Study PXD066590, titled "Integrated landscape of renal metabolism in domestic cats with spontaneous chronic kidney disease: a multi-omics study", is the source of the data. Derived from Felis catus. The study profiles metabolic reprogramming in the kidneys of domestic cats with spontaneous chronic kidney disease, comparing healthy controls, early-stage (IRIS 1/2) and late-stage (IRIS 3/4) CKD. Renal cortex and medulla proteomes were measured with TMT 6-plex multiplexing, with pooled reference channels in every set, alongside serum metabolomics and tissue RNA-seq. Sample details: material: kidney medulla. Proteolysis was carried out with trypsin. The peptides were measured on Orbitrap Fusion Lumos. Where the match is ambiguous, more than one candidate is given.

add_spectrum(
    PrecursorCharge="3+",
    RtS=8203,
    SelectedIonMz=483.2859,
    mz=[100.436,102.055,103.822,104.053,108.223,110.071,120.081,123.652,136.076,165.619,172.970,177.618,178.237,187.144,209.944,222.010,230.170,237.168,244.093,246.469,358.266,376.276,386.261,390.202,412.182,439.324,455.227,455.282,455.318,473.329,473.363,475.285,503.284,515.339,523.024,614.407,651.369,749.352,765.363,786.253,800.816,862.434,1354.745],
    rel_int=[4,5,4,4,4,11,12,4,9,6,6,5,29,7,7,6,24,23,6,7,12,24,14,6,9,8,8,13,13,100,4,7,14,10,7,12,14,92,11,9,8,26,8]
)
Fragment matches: 376.276 (y(1)) | 473.329 (y(2)) | 237.168 (y(2)^2) | 390.202 (b(1)) | 503.284 (b(2)) | 749.352 (b(4)) | 862.434 (b(5)) | 358.266 (y(1)-18) | 455.318 (y(2)-18) | 475.285 (a(2)) | 104.053 (imm(M)) | 230.170 (intact tag)
Proposed sequence: [+229.1629]-C[+57.0215]IMDLLPK[+229.1629]
Match confidence: 99%
Mods: a TMT 6/10/11-plex tag on the N-terminus, carbamidomethylation on C1 and a TMT 6/10/11-plex tag on K8
Error: +1.0 ppm
Explained intensity: 57%
Bonds covered: 6 of 7
Taxon: Felis catus
Order not shown by the fragments: M3-D4